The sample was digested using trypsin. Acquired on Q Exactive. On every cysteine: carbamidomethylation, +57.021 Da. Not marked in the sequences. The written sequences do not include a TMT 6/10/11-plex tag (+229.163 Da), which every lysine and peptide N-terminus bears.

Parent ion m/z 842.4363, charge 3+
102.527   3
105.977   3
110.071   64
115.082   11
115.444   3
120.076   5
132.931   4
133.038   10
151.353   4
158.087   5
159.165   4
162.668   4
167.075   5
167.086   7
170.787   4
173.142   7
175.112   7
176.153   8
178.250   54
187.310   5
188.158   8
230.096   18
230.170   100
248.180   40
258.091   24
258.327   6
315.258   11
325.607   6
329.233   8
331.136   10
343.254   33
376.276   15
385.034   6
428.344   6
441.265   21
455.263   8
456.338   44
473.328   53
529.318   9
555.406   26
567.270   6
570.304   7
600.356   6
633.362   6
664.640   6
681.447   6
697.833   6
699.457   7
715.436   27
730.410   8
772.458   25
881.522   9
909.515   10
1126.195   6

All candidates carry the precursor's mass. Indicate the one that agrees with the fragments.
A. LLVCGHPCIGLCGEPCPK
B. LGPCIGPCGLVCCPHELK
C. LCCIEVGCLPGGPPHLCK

Answer: A

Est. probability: 99%
Interpreted peaks:
376.276 y1
473.328 y2
633.362 y3
730.410 y4
343.254 b1
456.338 b2
555.406 b3
715.436 b4
772.458 b5
909.515 b6
455.263 b6^2
315.258 a1
428.344 a2
881.522 a6
230.096 internal PC-28
258.091 internal PC
110.071 H immonium
230.170 intact tag